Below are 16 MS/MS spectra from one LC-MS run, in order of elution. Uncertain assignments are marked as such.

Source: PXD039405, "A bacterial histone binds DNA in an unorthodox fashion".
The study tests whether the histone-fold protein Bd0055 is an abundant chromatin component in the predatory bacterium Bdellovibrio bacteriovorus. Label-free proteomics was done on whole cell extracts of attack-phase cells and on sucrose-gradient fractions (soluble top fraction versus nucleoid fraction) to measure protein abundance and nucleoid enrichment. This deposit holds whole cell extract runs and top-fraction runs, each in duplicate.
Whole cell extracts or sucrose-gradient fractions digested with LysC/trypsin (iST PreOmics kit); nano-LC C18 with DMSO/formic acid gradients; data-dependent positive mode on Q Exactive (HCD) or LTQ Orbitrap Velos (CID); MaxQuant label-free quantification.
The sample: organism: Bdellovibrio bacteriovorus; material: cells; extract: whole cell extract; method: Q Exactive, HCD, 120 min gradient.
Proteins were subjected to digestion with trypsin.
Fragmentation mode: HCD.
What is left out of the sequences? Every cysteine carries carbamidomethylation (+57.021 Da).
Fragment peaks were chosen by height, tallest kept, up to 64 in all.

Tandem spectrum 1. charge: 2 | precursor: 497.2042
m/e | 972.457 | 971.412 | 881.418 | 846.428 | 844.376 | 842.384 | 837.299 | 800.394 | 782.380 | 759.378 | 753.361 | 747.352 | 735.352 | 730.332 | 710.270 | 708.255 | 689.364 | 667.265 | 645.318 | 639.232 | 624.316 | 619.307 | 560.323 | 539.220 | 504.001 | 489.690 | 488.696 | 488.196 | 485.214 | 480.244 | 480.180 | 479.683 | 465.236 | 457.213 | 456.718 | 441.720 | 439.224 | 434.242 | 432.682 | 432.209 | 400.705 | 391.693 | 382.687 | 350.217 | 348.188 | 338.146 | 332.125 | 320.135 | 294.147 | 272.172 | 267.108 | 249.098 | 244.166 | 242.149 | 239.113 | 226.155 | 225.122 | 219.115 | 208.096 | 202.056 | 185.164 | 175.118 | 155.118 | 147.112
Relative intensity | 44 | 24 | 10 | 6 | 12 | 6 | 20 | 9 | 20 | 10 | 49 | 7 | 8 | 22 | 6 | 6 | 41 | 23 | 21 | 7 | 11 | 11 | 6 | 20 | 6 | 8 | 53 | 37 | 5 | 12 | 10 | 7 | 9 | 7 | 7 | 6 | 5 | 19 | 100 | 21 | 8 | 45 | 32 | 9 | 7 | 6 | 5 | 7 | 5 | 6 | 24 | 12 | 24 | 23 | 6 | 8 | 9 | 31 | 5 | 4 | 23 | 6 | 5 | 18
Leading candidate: unknown

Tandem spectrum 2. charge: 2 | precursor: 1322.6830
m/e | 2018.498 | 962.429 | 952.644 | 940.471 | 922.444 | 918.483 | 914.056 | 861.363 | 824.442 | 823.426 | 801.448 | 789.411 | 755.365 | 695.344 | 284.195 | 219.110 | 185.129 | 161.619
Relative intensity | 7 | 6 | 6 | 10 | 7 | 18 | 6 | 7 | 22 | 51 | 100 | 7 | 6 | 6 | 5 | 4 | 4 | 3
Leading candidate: not identified

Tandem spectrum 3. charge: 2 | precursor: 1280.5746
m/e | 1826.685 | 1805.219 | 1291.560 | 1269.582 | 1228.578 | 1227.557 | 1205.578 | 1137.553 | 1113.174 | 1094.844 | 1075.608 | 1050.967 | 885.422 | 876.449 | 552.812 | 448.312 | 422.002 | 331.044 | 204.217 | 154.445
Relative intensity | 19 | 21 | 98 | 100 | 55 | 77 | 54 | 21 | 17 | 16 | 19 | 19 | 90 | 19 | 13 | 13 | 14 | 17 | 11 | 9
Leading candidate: unidentified

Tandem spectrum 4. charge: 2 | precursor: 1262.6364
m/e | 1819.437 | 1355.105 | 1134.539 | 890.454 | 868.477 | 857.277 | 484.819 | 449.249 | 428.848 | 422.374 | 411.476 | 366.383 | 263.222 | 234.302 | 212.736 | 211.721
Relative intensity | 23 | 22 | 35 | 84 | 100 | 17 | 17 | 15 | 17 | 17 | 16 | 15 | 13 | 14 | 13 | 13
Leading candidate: unidentified

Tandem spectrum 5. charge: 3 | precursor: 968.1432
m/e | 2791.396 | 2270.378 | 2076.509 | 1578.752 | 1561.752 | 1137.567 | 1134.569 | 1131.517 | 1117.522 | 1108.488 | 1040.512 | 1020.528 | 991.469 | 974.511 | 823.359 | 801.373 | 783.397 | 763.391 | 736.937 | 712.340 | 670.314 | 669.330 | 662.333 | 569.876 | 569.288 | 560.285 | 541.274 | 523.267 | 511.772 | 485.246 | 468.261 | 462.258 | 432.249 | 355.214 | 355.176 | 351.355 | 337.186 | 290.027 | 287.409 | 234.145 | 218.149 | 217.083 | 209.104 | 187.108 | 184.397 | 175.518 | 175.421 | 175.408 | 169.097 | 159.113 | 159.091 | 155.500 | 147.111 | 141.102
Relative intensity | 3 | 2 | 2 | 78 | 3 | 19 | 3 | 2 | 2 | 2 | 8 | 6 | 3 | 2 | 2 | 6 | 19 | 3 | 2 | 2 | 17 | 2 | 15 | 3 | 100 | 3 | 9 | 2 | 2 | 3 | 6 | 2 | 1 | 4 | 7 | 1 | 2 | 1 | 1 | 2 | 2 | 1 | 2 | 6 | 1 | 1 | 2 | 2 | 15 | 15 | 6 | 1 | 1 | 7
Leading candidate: unassigned

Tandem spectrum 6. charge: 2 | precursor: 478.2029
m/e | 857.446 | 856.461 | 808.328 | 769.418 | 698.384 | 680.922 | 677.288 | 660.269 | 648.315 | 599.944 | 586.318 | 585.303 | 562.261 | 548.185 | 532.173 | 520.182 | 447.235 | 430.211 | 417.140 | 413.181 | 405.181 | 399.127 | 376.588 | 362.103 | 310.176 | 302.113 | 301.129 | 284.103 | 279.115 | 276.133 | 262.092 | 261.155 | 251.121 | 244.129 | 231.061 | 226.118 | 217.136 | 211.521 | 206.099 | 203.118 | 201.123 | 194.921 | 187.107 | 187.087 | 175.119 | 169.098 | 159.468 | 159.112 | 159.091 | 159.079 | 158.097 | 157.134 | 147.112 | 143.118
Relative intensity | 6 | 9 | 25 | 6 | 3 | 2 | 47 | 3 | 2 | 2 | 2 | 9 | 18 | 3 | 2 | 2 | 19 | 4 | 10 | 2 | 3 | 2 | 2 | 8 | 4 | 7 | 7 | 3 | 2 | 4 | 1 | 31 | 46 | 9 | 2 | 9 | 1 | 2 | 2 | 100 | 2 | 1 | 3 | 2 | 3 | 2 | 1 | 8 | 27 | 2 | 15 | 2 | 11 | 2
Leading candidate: unidentified

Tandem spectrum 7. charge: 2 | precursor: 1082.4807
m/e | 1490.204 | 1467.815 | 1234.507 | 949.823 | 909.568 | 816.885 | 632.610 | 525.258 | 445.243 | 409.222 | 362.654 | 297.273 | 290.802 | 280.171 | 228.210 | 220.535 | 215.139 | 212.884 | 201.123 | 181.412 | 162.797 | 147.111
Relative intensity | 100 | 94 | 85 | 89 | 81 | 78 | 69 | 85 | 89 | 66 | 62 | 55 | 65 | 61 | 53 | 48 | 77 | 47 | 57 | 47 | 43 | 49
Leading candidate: no reliable match

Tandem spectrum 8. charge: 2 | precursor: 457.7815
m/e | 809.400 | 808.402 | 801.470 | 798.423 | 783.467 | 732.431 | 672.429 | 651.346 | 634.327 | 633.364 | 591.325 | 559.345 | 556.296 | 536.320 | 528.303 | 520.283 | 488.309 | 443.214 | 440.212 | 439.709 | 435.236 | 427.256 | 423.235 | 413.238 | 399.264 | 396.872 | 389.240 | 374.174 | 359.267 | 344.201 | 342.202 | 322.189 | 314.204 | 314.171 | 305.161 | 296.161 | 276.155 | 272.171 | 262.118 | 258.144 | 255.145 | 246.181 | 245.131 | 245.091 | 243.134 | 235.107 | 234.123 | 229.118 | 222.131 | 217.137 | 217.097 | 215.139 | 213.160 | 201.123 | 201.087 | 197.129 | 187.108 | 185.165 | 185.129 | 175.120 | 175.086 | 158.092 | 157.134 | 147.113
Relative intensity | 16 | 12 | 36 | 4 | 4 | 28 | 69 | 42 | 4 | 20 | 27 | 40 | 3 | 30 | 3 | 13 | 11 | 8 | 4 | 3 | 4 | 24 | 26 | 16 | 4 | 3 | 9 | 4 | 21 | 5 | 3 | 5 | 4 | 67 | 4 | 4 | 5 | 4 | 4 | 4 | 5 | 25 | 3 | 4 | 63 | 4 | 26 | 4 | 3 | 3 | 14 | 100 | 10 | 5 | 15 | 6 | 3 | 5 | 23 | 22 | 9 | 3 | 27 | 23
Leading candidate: no confident match

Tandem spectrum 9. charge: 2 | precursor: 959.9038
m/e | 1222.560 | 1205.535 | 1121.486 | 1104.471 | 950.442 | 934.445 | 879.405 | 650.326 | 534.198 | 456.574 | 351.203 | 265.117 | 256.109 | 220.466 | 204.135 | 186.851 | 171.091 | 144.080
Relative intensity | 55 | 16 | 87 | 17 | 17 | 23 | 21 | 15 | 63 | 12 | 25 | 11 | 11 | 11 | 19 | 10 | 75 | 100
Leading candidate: no confident match

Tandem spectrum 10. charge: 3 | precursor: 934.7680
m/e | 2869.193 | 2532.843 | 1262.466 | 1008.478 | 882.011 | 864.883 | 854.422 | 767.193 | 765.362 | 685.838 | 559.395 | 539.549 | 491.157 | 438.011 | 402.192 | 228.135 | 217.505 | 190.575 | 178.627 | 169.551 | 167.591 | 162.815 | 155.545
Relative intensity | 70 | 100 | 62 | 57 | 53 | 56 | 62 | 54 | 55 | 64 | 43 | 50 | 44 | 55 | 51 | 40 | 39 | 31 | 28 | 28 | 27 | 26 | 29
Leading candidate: not identified

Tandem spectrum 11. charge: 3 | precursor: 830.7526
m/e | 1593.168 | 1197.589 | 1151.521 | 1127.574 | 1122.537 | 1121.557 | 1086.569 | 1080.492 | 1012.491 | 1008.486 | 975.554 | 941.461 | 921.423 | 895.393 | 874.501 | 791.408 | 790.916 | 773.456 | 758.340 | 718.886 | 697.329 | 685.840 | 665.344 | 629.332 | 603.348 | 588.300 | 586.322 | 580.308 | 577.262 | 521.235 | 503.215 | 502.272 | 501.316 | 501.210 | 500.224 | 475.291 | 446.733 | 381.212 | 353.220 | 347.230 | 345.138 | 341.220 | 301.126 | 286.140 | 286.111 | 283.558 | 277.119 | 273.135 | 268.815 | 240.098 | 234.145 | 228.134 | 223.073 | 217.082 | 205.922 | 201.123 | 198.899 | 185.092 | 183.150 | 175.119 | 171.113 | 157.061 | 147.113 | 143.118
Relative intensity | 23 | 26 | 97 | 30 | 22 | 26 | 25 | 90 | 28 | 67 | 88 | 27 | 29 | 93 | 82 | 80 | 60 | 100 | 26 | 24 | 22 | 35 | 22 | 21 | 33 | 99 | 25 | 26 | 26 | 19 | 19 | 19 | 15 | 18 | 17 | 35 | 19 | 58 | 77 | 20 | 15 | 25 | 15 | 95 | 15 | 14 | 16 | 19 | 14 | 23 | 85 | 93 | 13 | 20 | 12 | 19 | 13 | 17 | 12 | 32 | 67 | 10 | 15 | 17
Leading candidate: VSDLNNEISAASGEQTTGIQQISK (probable)
Marked peaks: 773.46 -> y7 | 975.55 -> y9 | 234.15 -> y2 | 874.50 -> y8 | 475.29 -> y4 | 603.35 -> y5 | 586.32 -> y5-NH3 | 1086.57 -> y10-NH3 | 347.23 -> y3 | 147.11 -> y1

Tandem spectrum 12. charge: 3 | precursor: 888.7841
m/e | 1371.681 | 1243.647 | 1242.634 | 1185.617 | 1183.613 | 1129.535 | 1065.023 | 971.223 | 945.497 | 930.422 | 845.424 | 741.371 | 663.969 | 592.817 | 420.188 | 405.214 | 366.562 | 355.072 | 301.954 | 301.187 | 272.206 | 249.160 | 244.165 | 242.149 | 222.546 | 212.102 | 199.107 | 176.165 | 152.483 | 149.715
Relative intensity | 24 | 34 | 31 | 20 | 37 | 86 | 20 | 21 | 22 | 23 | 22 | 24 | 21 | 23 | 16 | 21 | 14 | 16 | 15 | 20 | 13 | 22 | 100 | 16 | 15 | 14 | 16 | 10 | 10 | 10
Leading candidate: no confident match

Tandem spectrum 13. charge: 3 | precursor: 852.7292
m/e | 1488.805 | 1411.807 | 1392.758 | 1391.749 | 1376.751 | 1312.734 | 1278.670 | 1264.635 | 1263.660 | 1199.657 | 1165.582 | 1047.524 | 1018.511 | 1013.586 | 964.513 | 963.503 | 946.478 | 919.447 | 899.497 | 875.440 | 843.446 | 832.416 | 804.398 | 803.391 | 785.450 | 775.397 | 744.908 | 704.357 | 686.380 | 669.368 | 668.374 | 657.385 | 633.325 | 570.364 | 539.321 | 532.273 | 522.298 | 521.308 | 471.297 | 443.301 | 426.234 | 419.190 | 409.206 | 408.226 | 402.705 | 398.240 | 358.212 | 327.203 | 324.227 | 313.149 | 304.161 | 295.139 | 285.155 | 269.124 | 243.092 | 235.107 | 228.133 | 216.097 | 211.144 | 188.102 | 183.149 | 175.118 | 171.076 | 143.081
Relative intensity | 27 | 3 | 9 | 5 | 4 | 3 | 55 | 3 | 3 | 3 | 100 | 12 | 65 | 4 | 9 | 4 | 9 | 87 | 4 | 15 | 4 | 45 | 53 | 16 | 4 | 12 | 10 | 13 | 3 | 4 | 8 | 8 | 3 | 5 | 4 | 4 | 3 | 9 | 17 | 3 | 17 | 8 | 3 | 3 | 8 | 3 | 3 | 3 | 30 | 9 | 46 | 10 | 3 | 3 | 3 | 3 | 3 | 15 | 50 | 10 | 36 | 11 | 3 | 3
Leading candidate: DFPMSVNSASSGETVTAAPASGMVSR (possible)
Marked peaks: 804.40 -> y8 | 875.44 -> y9 | 1047.52 -> y11 | 175.12 -> y1 | 946.48 -> y10 | 402.71 -> y8++ | 235.11 -> a2

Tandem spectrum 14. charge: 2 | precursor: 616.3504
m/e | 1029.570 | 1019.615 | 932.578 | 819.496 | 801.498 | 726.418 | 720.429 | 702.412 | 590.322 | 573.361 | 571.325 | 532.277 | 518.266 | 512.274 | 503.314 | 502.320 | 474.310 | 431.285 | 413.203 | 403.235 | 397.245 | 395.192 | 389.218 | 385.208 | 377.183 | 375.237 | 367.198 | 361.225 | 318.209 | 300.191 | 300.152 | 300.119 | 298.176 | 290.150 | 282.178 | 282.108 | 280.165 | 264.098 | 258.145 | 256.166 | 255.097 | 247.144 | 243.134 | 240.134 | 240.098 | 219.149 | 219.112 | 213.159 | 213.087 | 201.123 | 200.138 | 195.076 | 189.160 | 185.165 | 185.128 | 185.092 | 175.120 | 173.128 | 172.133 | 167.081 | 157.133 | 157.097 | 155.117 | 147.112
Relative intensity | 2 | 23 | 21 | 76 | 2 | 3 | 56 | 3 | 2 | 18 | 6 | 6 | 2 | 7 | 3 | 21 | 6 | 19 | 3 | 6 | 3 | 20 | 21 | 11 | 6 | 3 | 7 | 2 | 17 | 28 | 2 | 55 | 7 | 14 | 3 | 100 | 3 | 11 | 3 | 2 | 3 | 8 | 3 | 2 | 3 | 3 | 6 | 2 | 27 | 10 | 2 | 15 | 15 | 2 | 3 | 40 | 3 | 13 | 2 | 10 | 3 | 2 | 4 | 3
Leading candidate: not identified

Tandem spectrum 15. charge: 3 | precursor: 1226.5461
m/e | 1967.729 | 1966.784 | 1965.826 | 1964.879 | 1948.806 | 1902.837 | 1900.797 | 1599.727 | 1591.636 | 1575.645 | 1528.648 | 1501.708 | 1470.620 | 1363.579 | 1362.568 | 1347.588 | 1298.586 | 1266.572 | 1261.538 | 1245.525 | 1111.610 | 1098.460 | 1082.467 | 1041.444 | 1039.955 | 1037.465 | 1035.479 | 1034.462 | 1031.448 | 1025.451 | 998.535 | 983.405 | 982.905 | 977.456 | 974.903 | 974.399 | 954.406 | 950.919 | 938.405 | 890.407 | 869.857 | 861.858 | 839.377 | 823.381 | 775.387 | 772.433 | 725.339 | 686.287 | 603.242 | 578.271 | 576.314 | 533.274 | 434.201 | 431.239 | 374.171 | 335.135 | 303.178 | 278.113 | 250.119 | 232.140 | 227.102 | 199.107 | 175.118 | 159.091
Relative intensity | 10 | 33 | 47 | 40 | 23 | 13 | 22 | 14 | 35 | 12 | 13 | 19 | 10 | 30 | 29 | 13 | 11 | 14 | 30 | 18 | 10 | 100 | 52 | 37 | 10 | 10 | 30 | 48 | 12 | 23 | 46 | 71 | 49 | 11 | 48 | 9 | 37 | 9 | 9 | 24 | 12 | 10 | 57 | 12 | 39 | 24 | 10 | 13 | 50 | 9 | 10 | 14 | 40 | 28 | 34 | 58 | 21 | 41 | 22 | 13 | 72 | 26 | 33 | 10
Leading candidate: no confident match

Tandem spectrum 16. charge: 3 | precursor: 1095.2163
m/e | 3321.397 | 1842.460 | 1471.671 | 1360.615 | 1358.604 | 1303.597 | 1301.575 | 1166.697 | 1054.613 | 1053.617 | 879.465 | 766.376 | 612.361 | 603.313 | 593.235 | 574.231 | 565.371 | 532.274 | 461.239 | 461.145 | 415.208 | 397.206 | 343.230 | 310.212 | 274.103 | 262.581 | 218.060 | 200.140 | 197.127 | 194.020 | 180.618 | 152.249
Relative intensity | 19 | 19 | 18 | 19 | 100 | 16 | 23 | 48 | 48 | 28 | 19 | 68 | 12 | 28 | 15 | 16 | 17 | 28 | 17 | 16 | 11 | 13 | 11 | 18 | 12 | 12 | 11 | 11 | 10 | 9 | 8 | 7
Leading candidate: unidentified